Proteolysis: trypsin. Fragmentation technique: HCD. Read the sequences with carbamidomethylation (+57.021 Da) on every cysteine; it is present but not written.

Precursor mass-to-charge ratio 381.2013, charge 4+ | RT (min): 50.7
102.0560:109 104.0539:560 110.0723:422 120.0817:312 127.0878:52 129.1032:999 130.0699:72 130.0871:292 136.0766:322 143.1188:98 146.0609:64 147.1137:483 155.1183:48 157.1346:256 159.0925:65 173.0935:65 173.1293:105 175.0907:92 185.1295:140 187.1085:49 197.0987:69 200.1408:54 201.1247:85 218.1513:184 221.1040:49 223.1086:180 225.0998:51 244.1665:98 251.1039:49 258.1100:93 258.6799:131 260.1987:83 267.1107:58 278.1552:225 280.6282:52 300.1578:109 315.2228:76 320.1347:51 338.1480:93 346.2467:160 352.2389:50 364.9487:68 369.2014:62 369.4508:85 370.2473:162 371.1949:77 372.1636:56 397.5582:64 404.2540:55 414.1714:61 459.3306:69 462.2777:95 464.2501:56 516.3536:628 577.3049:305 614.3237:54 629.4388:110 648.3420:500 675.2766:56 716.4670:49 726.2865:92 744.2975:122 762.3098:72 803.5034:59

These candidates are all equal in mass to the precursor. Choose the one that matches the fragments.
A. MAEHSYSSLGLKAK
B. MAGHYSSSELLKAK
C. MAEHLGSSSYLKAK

The answer is A. Matching the b and y ions to the spectrum gives 12 for A, 5 for B and 6 for C.

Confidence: 99%
What each peak is: 147.1137 y(1); 218.1513 y(2); 346.2467 y(3); 459.3306 y(4); 516.3536 y(5); 258.6799 y(5) 2+; 629.4388 y(6); 315.2228 y(6) 2+; 716.4670 y(7); 803.5034 y(8); 397.5582 y(11) 3+; 464.2501 y(13) 3+; 129.1032 y(1)-H2O; 130.0871 y(1)-NH3; 200.1408 y(2)-H2O; 201.1247 y(2)-NH3; 175.0907 a(2); 223.1086 int. SY-CO; 225.0998 int. HS; 251.1039 int. SY; 267.1107 int. EH; 320.1347 int. AEH-H2O; 338.1480 int. AEH; 370.2473 int. GLKA; 102.0560 immonium E; 104.0539 immonium M; 110.0723 immonium H; 136.0766 immonium Y